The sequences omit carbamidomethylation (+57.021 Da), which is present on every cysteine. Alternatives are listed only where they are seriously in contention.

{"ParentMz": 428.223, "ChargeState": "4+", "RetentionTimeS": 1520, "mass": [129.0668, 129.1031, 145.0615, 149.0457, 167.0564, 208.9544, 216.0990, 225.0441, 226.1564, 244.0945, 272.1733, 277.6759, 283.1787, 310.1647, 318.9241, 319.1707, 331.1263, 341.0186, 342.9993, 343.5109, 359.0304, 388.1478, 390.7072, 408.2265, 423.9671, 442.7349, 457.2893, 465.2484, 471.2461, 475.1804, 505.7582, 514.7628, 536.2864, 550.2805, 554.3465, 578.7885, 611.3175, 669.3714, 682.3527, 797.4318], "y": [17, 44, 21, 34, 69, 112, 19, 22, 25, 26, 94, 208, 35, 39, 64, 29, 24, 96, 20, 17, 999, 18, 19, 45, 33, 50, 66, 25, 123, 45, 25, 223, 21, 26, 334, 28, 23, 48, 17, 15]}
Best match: PKAEQGASGSQDPGKPR
Confidence: 99%
Theoretical neutral mass: 1708.8493 Da; Share of listed intensity explained: 50%; Bond coverage: 11 of 16; Taxon: Homo sapiens; Observed mass: 1708.863 Da
Peak assignments: y2 at 272.1733 | y4 at 457.2893 | y5 at 554.3465 | y5²⁺ at 277.6759 | y6 at 669.3714 | y7 at 797.4318 | y8²⁺ at 442.7349 | y9²⁺ at 471.2461 | y10²⁺ at 514.7628 | y10³⁺ at 343.5109 | y11²⁺ at 550.2805 | y12²⁺ at 578.7885 | b2 at 226.1564 | b6 at 611.3175 | b7 at 682.3527 | y7-NH3²⁺ at 390.7072 | y10-H2O²⁺ at 505.7582 | b4-H2O at 408.2265 | b5-H2O at 536.2864 | precursor-NH3⁴⁺ at 423.9671 | int. GA at 129.0668 | int. SG at 145.0615 | int. SQ at 216.0990 | int. QD at 244.0945 | int. PGK at 283.1787 | int. SQD at 331.1263 | int. GSQD at 388.1478

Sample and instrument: Taxon: Homo sapiens. Peptides were generated by digestion with trypsin. Fragmented using HCD.